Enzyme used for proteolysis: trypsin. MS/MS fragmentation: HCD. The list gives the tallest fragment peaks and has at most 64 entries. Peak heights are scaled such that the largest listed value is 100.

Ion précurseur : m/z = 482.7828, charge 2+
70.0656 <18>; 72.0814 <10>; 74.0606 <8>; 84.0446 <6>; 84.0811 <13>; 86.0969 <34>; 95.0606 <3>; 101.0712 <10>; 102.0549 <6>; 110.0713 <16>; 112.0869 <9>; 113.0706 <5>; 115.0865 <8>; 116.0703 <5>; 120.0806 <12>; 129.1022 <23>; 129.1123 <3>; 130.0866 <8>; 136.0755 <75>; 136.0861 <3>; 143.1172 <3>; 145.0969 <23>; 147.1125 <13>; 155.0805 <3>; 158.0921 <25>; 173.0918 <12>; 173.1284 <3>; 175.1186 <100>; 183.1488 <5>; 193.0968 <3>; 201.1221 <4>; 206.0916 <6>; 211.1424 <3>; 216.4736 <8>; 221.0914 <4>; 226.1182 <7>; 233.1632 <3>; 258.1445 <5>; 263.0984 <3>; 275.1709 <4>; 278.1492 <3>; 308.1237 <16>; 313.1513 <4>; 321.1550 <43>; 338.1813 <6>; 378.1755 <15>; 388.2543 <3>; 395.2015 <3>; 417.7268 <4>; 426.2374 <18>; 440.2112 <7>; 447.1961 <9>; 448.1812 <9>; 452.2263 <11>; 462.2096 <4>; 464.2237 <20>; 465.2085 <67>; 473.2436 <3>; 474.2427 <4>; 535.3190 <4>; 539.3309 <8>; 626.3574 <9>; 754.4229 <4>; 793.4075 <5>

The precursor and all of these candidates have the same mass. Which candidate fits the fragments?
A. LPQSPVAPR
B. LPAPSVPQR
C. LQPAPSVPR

Best fit: A
Matching b and y ions: 6 for A, 4 for B and 3 for C.

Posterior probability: 0.85
Peaks accounted for: 175.1186 y1, 539.3309 y5, 626.3574 y6, 754.4229 y7, 211.1424 b2, 426.2374 b4, 158.0921 y1-NH3, 417.7268 y8-NH3(2+), 183.1488 a2, 313.1513 internal PQS, 70.0656 Imm-P, 72.0814 Imm-V, 84.0446 Imm-Q-NH3, 86.0969 Imm-L/I, 101.0712 Imm-Q, 112.0869 Imm-R-NH3, 129.1123 Imm-R